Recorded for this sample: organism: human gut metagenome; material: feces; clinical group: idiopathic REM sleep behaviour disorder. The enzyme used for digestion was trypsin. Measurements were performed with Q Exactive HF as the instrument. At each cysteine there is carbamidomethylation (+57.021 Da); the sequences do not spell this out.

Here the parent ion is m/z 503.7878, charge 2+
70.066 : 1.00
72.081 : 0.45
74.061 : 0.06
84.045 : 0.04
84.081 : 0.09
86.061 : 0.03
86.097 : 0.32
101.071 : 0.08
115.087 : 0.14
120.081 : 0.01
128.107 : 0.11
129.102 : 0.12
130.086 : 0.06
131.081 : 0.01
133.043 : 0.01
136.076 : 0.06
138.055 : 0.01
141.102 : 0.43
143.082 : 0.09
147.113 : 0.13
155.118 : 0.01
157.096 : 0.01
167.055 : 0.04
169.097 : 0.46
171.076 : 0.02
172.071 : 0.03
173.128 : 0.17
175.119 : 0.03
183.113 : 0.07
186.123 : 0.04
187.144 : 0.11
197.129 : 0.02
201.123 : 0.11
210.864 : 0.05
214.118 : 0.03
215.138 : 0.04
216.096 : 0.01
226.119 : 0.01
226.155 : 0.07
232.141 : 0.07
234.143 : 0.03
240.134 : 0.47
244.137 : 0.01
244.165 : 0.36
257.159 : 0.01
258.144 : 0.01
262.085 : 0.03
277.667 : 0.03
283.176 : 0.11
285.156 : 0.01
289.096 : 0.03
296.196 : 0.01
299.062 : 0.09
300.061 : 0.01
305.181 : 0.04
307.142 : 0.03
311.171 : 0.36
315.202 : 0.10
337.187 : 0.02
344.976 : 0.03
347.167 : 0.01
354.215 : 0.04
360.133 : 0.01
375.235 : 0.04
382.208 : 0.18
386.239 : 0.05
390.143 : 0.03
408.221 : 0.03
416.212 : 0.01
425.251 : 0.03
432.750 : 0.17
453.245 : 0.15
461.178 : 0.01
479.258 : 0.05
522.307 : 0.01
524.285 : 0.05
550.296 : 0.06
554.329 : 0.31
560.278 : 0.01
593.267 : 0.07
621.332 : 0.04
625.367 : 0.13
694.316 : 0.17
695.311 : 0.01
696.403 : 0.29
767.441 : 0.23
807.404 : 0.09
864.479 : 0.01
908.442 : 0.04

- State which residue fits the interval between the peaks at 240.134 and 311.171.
  The two peaks differ by 71.037; this matches alanine (A), residue mass 71.037.

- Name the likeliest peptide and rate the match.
  AAPAAAPKAAAP, 90% or AAPAAAPAKAAP, 10%
These differ by one swap of neighbours.

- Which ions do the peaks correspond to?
  70.07,imm P
240.13,b3
169.10,y2-H2O
311.17,b4
554.33,y6
696.40,y8
767.44,y9
382.21,b5
432.75,y10²⁺
453.25,b6
115.09,a2
625.37,y7
283.18,a4
143.08,b2
84.08,imm K-NH3
226.16,int. PK
550.30,b7
354.22,a5
277.67,y6²⁺
408.22,int. PAAAP
214.12,int. AAA
425.25,a6
258.14,y3
522.31,a7

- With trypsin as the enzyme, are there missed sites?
  1, C-terminal to K8.

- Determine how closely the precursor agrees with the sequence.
  We calculate m/z 503.7876, so the error is +0.3 ppm.

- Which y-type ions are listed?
  y3, y6, y7, y8, y9 and y10.

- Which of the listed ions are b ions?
  b2, b3, b4, b5, b6 and b7.